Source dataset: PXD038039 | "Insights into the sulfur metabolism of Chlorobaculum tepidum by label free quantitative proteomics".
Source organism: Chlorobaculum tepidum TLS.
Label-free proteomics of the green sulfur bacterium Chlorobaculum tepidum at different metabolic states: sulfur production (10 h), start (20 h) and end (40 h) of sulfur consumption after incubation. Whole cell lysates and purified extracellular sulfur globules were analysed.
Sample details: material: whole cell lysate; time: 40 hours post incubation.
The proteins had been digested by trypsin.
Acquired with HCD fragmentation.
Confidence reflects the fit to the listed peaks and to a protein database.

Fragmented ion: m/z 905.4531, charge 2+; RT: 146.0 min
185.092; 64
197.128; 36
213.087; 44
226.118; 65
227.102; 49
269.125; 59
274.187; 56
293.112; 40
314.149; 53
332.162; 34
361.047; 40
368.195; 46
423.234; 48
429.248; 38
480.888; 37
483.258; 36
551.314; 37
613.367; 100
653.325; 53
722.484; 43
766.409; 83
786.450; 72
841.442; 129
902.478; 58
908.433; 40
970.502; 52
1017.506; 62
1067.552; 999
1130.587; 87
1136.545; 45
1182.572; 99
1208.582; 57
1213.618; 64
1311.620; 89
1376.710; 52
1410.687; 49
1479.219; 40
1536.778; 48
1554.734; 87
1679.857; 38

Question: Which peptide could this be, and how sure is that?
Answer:
1) AAIGSVEDPGFLTETFR (prob. 99%)

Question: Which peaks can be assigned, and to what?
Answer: 185.092 is internal DP-CO, 213.087 is internal DP, 423.234 is y3, 653.325 is y5, 766.409 is y6, 970.502 is y8, 1067.552 is y9, 1182.572 is y10, 1311.620 is y11, 1410.687 is y12, 1554.734 is y14

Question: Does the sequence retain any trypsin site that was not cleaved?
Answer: No missed sites.

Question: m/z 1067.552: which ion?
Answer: m/z 1067.552 is due to y9, that is, the last 9 residues (PGFLTETFR), charge 1+.